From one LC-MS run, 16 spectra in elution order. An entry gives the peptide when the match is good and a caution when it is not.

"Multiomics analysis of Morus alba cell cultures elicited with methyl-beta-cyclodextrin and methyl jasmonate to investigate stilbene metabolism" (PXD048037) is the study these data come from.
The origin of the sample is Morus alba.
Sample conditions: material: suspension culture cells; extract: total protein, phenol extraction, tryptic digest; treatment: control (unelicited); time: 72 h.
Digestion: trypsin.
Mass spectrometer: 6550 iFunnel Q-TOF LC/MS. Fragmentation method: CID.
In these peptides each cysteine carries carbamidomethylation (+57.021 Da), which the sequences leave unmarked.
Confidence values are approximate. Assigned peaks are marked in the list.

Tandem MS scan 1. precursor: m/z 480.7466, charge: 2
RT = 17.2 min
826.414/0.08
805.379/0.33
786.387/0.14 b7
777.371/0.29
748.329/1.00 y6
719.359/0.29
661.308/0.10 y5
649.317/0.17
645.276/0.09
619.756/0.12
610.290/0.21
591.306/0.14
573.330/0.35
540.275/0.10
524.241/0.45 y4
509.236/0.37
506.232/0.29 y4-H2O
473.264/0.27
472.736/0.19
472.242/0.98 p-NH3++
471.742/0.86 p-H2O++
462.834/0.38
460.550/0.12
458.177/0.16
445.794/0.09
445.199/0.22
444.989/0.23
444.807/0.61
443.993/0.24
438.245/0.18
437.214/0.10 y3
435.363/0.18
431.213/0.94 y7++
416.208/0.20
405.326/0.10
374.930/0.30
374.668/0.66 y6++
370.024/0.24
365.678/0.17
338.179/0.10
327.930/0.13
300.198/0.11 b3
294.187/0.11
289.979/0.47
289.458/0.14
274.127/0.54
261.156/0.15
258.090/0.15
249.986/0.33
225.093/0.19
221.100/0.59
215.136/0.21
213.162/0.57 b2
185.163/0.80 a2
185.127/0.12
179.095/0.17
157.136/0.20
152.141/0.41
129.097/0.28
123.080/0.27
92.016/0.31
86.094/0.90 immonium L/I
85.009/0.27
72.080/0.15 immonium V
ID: VLSHSFDR, probability 95%
Calculated mass: 959.4825 Da
Mass error: -4.0 ppm
Backbone bonds with an ion: 6 of 7
Source protein: Heat shock 70 kDa protein 15 (L484_026175, W9R6E1)
Neutral mass: 959.479 Da
Residues whose order the peaks leave open: F6-D7

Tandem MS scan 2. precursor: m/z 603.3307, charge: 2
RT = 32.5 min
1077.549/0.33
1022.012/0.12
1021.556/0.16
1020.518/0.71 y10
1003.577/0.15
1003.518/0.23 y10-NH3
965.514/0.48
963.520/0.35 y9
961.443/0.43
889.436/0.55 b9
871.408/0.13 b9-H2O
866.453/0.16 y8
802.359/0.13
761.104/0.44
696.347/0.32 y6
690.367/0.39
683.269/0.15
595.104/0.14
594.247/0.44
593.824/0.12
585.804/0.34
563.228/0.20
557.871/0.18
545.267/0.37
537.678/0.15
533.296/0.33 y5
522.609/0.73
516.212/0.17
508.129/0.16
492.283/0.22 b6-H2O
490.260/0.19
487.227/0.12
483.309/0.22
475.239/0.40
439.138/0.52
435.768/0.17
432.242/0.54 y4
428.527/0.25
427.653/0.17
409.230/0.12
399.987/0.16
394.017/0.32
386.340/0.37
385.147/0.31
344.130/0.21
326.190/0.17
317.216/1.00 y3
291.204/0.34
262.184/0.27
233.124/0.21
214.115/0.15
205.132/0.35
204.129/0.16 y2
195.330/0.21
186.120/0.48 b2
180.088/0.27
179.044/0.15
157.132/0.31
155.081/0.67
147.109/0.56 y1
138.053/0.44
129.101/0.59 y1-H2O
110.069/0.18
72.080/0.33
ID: GKGPGLYTDIGK, probability 99%
Calculated mass: 1204.6452 Da
Mass error: +1.4 ppm
Backbone bonds with an ion: 9 of 11
Source protein: Mitochondrial outer membrane protein porin of 34 kDa (L484_001516, W9QZM5)
Neutral mass: 1204.647 Da
Residues whose order the peaks leave open: G1-K2, G5-L6

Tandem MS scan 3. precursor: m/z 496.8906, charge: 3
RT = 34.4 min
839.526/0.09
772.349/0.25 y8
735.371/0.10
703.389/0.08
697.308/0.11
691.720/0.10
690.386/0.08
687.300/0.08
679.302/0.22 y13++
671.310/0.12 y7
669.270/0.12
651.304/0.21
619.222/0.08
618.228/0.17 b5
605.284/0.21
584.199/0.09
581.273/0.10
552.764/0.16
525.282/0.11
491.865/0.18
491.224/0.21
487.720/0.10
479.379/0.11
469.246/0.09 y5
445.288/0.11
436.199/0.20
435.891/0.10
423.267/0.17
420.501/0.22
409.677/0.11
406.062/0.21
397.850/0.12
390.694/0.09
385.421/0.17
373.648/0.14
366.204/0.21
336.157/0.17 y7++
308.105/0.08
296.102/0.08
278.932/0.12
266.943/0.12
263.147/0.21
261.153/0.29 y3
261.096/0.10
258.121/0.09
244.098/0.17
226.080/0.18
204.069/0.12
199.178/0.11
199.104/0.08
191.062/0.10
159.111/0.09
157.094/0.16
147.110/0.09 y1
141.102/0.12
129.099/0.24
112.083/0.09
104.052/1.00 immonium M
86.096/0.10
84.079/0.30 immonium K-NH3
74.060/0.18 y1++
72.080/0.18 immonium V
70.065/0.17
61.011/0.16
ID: MGWNEVTSDAHGGK, probability 99%
Calculated mass: 1487.6463 Da
Mass error: +2.4 ppm
Backbone bonds with an ion: 7 of 13
Source protein: 5'-nucleotidase surE (L484_004451, W9QLZ8)
Neutral mass: 1487.650 Da
Residues whose order the peaks leave open: G2-E5, S8-D9, A10-H11

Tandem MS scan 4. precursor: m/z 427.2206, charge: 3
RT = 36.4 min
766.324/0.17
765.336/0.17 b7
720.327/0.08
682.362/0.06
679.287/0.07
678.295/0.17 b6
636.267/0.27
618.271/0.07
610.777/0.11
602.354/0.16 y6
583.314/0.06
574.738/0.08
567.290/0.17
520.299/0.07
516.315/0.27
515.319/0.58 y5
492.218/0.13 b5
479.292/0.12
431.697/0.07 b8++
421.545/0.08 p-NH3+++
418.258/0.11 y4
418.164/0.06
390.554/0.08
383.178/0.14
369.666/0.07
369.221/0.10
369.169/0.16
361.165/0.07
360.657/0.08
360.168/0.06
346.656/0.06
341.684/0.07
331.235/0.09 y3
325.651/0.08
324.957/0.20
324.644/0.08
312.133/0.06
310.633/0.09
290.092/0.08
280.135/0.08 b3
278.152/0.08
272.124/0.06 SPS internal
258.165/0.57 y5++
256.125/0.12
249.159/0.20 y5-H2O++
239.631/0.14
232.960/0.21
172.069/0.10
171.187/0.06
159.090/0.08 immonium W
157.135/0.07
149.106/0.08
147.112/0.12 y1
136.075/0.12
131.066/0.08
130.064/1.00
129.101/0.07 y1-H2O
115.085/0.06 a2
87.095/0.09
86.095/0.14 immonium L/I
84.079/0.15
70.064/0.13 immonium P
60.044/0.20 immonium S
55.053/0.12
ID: AAHPDWSPSAIK, probability 99%
Calculated mass: 1278.6357 Da
Mass error: +3.3 ppm
Backbone bonds with an ion: 7 of 11
Source protein: Subtilisin-like protease (L484_027403, W9R6D5)
Neutral mass: 1278.640 Da
Residues whose order the peaks leave open: A1-H3, P4-D5, A10-I11

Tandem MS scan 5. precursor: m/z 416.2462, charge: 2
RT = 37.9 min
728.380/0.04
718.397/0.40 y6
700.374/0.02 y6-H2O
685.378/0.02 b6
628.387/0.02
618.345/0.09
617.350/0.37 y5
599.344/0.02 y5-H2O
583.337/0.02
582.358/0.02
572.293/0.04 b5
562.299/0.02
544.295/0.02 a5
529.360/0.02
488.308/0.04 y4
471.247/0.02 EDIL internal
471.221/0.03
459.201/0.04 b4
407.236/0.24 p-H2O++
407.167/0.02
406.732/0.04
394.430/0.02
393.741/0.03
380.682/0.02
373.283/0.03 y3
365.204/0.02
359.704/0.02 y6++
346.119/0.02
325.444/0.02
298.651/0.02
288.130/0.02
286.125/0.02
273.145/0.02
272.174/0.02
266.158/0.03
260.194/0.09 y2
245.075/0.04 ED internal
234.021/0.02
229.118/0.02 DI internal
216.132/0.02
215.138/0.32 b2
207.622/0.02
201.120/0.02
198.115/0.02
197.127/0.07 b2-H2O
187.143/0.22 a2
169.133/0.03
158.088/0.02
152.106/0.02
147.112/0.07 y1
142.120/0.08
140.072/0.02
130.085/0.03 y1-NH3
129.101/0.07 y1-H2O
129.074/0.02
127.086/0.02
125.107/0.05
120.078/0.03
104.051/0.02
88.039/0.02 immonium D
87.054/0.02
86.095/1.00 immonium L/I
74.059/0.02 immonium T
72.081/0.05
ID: LTEDILK, probability 99%
Calculated mass: 830.4749 Da
Mass error: +3.5 ppm
Backbone bonds with an ion: 6 of 6
Neutral mass: 830.478 Da
Residues whose order the peaks leave open: none

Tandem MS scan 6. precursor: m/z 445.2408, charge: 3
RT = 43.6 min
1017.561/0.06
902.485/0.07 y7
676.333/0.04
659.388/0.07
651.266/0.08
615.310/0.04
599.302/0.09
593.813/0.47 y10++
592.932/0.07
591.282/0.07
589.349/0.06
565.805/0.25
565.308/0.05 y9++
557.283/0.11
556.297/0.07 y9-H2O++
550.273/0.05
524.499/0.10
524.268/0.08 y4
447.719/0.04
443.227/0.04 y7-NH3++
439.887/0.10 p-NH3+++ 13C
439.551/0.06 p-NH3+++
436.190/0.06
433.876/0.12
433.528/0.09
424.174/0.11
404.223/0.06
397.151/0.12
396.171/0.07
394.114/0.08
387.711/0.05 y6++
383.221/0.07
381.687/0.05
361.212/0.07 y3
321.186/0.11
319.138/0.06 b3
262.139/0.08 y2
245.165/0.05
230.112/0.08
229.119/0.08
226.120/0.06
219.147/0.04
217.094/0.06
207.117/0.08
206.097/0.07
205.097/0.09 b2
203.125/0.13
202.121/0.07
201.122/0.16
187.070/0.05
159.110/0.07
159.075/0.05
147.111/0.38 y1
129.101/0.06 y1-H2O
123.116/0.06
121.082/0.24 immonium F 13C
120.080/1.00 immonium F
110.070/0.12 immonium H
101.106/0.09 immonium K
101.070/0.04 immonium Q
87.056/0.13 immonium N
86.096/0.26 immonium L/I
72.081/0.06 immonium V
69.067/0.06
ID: FGNLQHIYVDK, probability 90%
Calculated mass: 1332.6826 Da
Mass error: +13.4 ppm
Backbone bonds with an ion: 9 of 10
Source protein: RNA-binding protein 39 (L484_008358, W9S5F8)
Neutral mass: 1332.701 Da
Residues whose order the peaks leave open: H6-I7

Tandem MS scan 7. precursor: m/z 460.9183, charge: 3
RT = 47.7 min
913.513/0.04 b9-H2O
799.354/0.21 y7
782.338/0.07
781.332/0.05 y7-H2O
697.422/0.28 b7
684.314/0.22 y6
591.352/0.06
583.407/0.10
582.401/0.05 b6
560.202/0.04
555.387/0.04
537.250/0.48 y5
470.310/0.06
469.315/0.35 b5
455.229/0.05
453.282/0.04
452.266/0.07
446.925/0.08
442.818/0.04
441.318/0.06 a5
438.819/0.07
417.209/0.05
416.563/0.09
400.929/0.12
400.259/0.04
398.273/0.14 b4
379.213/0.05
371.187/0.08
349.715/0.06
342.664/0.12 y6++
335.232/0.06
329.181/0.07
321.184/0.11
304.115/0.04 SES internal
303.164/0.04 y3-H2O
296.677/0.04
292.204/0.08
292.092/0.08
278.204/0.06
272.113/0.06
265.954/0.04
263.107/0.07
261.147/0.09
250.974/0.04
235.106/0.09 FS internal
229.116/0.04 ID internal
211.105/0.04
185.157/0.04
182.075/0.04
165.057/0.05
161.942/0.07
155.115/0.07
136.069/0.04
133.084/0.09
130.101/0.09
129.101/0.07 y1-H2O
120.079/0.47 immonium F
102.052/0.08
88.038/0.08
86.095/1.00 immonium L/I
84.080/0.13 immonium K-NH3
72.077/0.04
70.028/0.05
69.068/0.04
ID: KIGVAIDFSESSK, probability 90%
Calculated mass: 1379.7296 Da
Mass error: +2.5 ppm
Backbone bonds with an ion: 5 of 12
Source protein: UspA domain-containing protein (L484_023651, W9RS34)
Neutral mass: 1379.733 Da
Residues whose order the peaks leave open: K1-V4, S9-K13

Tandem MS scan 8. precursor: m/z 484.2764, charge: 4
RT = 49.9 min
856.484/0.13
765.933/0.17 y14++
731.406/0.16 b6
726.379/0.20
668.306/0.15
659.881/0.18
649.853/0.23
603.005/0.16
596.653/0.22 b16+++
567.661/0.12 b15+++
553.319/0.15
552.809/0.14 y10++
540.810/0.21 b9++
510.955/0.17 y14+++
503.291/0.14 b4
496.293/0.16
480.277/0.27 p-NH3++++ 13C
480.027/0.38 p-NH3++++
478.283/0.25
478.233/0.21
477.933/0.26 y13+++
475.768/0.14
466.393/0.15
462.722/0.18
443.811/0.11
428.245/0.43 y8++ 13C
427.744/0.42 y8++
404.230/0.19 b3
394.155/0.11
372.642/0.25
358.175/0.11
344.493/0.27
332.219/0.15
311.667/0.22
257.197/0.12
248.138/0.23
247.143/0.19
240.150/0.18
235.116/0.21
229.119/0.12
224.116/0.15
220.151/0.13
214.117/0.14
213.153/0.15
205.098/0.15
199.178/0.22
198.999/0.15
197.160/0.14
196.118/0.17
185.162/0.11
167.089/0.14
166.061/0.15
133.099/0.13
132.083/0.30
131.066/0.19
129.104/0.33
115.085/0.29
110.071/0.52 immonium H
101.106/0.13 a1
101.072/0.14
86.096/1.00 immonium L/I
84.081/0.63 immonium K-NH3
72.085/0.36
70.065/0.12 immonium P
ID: KQFVIDVLHPGRPNVSK, probability 80%; alternatively none of these, probability 20%
Neutral mass: 1933.076 Da

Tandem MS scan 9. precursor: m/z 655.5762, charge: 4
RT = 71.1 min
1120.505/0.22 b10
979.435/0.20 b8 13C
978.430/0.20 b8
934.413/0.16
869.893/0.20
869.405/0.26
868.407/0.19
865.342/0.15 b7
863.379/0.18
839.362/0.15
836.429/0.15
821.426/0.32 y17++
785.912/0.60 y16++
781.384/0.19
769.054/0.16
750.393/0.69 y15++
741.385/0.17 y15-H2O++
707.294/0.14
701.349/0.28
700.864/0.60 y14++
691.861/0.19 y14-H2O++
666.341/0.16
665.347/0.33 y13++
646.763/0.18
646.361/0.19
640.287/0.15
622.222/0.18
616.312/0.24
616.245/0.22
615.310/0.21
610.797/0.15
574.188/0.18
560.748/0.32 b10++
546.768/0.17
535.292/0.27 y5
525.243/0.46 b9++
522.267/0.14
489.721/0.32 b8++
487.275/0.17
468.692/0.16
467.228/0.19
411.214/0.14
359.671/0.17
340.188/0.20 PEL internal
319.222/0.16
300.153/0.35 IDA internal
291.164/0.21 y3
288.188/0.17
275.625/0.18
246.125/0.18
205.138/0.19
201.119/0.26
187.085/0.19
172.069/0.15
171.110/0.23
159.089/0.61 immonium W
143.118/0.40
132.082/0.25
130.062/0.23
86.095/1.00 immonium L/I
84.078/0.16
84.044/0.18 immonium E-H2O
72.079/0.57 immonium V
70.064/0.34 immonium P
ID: WEGHEPELAAVATGSHIDAIPFSGK, probability 90%
Calculated mass: 2618.2765 Da
Mass error: -0.3 ppm
Backbone bonds with an ion: 8 of 24
Source protein: Ureidoglycolate hydrolase (L484_016363, W9QEA9)
Neutral mass: 2618.276 Da
Residues whose order the peaks leave open: W1-E7, T13-I20, P21-F22, S23-K25

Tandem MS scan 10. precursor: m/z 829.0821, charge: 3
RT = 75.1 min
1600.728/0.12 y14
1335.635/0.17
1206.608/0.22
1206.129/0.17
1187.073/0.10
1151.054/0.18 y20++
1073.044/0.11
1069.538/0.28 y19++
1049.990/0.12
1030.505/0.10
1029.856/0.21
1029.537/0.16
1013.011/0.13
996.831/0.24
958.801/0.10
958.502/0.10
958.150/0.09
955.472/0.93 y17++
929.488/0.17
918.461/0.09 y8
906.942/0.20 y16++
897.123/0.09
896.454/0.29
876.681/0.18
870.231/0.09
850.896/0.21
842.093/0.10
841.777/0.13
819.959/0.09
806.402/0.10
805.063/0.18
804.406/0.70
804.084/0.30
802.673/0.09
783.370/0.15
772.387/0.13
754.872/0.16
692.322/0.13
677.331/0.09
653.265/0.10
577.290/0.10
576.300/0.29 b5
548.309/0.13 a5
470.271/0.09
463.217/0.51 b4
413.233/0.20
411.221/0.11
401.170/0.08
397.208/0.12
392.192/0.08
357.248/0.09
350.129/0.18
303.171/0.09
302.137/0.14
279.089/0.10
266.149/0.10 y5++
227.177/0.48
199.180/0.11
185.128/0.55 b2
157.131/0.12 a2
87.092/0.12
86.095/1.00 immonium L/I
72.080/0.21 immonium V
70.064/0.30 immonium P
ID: IAYDIPIVTDVHETVQCEAVGR, probability 90%
Calculated mass: 2484.2319 Da
Mass error: -3.0 ppm
Backbone bonds with an ion: 8 of 21
Source protein: 3-deoxy-8-phosphooctulonate synthase (A0A089Q605)
Neutral mass: 2484.224 Da
Residues whose order the peaks leave open: I1-A2, I7-V8, T9-T14, V15-C17, E18-R22

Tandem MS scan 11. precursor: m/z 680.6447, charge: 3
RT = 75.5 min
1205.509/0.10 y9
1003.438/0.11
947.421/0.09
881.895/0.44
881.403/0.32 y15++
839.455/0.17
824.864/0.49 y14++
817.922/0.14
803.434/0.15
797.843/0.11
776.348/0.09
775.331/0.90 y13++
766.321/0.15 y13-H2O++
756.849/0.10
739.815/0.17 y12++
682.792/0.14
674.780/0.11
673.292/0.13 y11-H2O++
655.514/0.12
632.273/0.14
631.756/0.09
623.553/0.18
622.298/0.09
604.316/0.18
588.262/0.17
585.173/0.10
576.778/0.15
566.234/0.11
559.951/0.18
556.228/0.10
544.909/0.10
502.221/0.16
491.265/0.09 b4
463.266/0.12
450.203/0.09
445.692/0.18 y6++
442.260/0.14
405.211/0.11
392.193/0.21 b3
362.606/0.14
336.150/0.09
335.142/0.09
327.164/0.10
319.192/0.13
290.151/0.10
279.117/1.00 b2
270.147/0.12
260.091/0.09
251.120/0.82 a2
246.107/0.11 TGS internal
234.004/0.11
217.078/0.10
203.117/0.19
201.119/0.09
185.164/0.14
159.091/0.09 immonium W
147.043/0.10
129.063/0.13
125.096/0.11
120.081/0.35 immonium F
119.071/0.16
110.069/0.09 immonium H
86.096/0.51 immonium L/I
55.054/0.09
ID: FMLVADTGSDLTWMHCR, probability 90%
Calculated mass: 2038.9063 Da
Mass error: +2.9 ppm
Backbone bonds with an ion: 6 of 16
Source protein: Aspartic proteinase nepenthesin-1 (L484_019203, W9QQY3)
Neutral mass: 2038.912 Da
Residues whose order the peaks leave open: F1-M2, D6-G8, S9-L11, T12-R17

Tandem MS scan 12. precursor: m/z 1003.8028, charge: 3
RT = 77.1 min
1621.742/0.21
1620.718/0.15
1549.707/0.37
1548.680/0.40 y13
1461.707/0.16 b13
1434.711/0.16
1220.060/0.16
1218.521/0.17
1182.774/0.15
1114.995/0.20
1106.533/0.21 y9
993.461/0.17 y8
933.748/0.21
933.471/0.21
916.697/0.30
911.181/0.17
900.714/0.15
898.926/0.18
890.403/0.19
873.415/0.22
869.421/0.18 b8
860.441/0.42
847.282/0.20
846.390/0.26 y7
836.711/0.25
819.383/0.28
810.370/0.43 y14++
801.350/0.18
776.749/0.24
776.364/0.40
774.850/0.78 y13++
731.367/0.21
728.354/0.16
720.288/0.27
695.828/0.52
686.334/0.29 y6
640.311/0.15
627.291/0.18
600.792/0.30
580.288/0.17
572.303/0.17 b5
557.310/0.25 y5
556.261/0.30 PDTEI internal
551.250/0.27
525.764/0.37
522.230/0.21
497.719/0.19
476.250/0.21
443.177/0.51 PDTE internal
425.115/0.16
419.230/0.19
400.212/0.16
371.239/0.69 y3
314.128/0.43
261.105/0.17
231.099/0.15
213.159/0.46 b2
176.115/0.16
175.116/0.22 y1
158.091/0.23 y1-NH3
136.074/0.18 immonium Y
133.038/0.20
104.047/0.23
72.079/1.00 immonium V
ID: VIETEPAEYCVVAPDTEIFCEGEPVR, probability 90%
Calculated mass: 3008.3783 Da
Mass error: +2.7 ppm
Backbone bonds with an ion: 12 of 25
Source protein: Cell division cycle protein 48-like protein (L484_024355, W9RWY6)
Neutral mass: 3008.387 Da
Residues whose order the peaks leave open: V1-I2, E3-E5, P6-E8, Y9-V12, P14-E17, G22-E23, P24-V25

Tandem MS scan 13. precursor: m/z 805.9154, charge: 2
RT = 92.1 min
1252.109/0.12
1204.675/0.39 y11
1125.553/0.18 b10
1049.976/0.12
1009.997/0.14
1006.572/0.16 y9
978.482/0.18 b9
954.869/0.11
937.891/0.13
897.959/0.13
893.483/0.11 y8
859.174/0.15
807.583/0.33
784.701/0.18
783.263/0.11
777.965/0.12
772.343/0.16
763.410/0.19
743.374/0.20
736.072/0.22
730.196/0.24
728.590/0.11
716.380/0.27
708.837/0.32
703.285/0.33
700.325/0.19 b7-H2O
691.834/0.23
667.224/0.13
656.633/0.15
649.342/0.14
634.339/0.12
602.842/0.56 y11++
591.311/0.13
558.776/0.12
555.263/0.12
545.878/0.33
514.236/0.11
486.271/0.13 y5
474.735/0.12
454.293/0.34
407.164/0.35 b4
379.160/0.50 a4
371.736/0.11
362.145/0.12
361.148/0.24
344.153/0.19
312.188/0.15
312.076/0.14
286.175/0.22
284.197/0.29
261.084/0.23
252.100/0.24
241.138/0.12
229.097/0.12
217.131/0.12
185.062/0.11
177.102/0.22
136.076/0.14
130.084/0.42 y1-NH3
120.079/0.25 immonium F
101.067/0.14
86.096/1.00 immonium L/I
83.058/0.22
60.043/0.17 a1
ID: SDGFPTILFFPAGNK, probability 90%
Calculated mass: 1609.8140 Da
Mass error: +1.4 ppm
Backbone bonds with an ion: 5 of 14
Source protein: Protein disulfide-isomerase (L484_007658, W9RV77)
Neutral mass: 1609.816 Da
Residues whose order the peaks leave open: S1-F4, P5-T6, L8-F9, P11-K15

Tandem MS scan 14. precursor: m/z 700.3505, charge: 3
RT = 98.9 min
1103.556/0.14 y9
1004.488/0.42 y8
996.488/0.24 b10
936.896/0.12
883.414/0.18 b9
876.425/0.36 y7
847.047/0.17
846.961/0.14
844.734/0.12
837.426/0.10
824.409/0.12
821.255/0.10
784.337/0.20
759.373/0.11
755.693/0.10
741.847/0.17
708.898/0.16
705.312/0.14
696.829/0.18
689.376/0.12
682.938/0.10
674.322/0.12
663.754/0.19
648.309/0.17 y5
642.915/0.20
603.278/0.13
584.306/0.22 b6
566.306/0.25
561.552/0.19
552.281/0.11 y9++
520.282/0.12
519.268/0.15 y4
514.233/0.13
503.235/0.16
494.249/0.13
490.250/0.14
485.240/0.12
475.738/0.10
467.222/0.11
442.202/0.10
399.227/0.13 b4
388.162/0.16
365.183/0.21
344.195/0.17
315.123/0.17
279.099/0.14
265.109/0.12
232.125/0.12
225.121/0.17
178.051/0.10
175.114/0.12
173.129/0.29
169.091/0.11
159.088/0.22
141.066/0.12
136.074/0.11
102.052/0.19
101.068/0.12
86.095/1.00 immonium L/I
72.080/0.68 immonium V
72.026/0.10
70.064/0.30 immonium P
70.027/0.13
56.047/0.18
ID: VAVEGQPDSIVQDIENMVR, probability 90%
Calculated mass: 2098.0365 Da
Mass error: -3.2 ppm
Backbone bonds with an ion: 8 of 18
Neutral mass: 2098.030 Da
Residues whose order the peaks leave open: V1-E4, G5-Q6, P7-S9, D13-I14, N16-R19

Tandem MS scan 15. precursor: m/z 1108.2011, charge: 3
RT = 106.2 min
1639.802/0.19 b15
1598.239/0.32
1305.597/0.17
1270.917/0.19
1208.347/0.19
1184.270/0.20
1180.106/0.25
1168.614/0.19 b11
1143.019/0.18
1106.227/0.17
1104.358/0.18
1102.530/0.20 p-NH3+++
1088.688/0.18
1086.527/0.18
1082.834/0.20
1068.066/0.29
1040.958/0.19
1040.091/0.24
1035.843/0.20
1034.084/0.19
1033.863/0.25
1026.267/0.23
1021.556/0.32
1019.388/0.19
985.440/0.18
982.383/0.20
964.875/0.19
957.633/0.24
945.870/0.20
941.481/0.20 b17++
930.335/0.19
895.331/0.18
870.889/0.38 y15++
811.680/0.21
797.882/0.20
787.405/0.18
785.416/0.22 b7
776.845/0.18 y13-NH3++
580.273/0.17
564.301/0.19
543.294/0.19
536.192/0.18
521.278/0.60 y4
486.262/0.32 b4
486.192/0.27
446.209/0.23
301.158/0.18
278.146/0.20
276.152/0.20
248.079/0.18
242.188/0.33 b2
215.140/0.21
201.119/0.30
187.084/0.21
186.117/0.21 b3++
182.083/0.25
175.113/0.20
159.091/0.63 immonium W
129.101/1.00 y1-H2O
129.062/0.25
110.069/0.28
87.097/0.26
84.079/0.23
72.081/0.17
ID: KIEDAIDAAIQWLDGNQLAESDEFEDKMK, probability 90%
Calculated mass: 3321.5711 Da
Mass error: +3.1 ppm
Backbone bonds with an ion: 9 of 28
Source protein: Heat shock 70 kDa protein 4 (L484_026318, W9R8D4)
Neutral mass: 3321.581 Da
Residues whose order the peaks leave open: K1-I2, A5-D7, A8-Q11, W12-D14, N16-Q17, L18-E25, D26-K29

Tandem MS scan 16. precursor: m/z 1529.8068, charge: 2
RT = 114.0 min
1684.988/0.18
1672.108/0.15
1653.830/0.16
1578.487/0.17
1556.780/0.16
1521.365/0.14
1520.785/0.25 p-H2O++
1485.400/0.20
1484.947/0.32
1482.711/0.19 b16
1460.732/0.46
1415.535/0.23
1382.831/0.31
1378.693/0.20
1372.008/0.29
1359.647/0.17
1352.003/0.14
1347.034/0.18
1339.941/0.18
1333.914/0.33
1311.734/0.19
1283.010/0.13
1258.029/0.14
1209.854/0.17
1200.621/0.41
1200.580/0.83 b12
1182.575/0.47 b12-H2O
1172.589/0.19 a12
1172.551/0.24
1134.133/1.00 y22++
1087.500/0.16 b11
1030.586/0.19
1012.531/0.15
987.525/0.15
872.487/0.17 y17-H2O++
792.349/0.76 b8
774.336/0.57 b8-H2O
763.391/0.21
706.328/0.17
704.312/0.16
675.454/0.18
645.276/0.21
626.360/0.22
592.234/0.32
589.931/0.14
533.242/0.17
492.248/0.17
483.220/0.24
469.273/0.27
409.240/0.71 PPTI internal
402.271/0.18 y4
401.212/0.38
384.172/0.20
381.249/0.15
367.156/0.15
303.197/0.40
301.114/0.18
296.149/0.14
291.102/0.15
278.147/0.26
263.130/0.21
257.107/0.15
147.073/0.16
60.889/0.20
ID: LGYGEQGSPPTIPGGATLIFETELVEVVGK, probability 60%; alternatively none of these, probability 40%
Neutral mass: 3057.599 Da